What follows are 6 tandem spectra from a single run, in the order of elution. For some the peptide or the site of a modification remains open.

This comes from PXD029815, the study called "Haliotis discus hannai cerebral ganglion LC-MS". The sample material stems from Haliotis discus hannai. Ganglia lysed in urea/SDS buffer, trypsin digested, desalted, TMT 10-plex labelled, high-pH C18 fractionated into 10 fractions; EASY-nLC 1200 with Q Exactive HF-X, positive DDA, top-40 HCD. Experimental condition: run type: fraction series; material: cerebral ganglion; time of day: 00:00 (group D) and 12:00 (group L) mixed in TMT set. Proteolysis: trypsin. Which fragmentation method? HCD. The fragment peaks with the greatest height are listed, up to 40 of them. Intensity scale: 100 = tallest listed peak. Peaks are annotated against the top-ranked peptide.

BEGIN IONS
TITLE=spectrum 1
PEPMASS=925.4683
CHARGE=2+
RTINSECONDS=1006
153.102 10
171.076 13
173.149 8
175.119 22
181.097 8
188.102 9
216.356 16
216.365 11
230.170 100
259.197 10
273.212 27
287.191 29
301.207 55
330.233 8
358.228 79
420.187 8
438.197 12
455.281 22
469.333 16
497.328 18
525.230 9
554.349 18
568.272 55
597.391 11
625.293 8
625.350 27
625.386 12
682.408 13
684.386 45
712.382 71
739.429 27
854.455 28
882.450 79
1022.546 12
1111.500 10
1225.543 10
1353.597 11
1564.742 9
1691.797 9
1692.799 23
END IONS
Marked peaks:
y1	175.12
y11	1111.50
y13	1225.54
y15	1353.60
b1	287.19
b3	497.33
b4	554.35
b5	625.39
b6	682.41
b7	739.43
b10	1022.55
a1	259.20
a3	469.33
a5	597.39
int(P[+15.9949]P[+15.9949]GPSG)	525.23
tag ion	230.17
First choice: [+229.1629]-GPLGAGGP[+15.9949]P[+15.9949]GP[+15.9949]P[+15.9949]GPSGER
Confidence: 20%
Lower-ranked matches: [+229.1629]-GPLGAGGP[+15.9949]P[+15.9949]GPP[+15.9949]GP[+15.9949]SGER, 20%
The peaks do not settle the modification site.
Neutral mass: 1848.922 Da

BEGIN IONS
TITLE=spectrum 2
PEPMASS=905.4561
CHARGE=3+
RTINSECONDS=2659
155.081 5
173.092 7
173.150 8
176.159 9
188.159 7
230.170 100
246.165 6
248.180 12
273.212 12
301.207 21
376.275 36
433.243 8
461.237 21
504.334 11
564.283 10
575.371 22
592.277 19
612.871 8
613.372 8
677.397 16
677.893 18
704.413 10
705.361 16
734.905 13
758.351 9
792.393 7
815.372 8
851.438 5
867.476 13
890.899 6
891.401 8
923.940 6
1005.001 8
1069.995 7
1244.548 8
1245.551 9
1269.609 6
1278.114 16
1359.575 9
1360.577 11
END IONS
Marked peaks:
y1	376.28
y2	504.33
y3	575.37
y4	704.41
y5	867.48
y6^2	612.87
y7^2	677.40
y8^2	734.91
b1	301.21
b2	461.24
b3	592.28
b4	705.36
b5	792.39
b9	1244.55
b10	1359.58
a1	273.21
a2	433.24
a3	564.28
tag ion	230.17
y6^2 isotope	613.37
y7^2 isotope	677.89
b9 isotope	1245.55
b10 isotope	1360.58
First choice: [+229.1629]-AC[+57.0215]MLSSSYDDEK[+229.1629]YEAQK[+229.1629] with an M+2 precursor
Confidence: 99%
Bonds covered: 13 of 16
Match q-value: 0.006
Source protein: Aquaporin 4.2-like protein (A0A7S4ZE72)
Neutral mass: 2713.346 Da (M+2 peak)

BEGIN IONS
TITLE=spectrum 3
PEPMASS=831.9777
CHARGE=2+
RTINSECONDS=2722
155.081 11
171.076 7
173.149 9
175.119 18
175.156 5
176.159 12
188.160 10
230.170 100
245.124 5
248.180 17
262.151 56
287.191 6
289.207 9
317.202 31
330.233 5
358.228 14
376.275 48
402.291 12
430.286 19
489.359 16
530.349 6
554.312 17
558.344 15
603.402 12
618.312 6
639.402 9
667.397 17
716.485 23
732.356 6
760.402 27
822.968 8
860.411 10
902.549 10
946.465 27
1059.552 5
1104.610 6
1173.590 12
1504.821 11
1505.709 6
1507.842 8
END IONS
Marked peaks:
y1	376.28
y2	489.36
y3	603.40
y4	716.49
y6	902.55
y8	1104.61
b1	317.20
b2	430.29
b3	558.34
b5	760.40
b7	946.47
b8	1059.55
b9	1173.59
a1	289.21
a2	402.29
a3	530.35
precursor-NH3^2	822.97
tag ion	230.17
First choice: [+229.1629]-SIQSDADLNIK[+229.1629] with an M+1 precursor
Confidence: 99%
Bonds covered: 8 of 10
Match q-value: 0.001
Source protein: Calmodulin-like protein 3 (A0A565DC68)
Neutral mass: 1661.941 Da (M+1 peak)

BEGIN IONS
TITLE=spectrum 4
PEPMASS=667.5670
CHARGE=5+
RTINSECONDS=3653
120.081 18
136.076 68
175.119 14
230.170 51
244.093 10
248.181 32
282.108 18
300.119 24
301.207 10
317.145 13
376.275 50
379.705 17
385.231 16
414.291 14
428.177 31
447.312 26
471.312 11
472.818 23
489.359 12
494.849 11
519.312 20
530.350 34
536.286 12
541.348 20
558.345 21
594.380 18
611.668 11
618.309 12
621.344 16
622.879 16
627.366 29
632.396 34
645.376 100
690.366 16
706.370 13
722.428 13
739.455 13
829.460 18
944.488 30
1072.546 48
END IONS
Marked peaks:
y1	376.28
y3	530.35
y5^2	472.82
y6^2	541.35
y7^2	622.88
y9^2	722.43
b1	301.21
b3	519.31
b4	632.40
b5^2	385.23
b11-H2O^2	690.37
immonium F	120.08
immonium Y	136.08
tag ion	230.17
First choice: [+229.1629]-AAFLHIQNDGTYESIAQYHGK[+229.1629]PGK[+229.1629] with an M+1 precursor
Confidence: 90%
Bonds covered: 10 of 23
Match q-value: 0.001
Source protein: Hemocyanin type 1 (A0A7R6RYX0)
Neutral mass: 3332.799 Da (M+1 peak)

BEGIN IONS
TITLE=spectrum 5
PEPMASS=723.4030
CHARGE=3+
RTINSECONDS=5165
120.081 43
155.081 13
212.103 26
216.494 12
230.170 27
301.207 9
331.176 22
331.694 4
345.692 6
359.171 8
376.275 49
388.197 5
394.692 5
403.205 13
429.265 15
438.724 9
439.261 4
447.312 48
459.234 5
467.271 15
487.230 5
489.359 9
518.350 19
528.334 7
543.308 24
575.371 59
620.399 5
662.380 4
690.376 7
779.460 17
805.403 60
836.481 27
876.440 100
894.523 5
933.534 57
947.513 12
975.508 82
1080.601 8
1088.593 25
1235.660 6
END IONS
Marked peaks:
y1	376.28
y2	489.36
y3	620.40
b3	528.33
b7	894.52
immonium F	120.08
tag ion	230.17
First choice: [+229.1629]-LQGPPTAFEVN[+0.9840]YMLK[+229.1629] with an M+1 precursor
Confidence: 45%
Neutral mass: 2167.187 Da (M+1 peak)

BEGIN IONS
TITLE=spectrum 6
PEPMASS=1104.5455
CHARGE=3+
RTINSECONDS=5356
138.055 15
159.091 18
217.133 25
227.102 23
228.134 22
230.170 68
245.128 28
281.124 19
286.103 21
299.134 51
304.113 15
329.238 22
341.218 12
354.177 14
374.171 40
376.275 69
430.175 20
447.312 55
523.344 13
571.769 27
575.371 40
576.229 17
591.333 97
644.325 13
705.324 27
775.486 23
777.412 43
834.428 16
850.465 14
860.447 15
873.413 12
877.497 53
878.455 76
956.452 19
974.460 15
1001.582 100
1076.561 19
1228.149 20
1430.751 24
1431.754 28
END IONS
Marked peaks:
y1	376.28
y2	447.31
y3	575.37
y5	775.49
y7	1001.58
b1	329.24
b3	591.33
b4	777.41
b5	878.46
b5-H2O	860.45
a5	850.47
int(PF-CO)	217.13
int(PE)	227.10
int(PF)	245.13
int(EPF)	374.17
int(PFESD)	576.23
immonium W	159.09
tag ion	230.17
First choice: [+229.1629]-VFDWTPEPFESDSLPSN[+0.9840]MPESLQAK[+229.1629] with an M+1 precursor
Confidence: 65%
Lower-ranked matches: [+229.1629]-VFDWTPEPFESDSLPSNMPESLQAK[+229.1629] with an M+2 precursor, 20%
Either deamidation, or the instrument picked a heavier isotope.
Source protein: Sodium/potassium-transporting ATPase subunit beta (A0A386IQA0)
Neutral mass: 3310.615 Da (M+1 peak)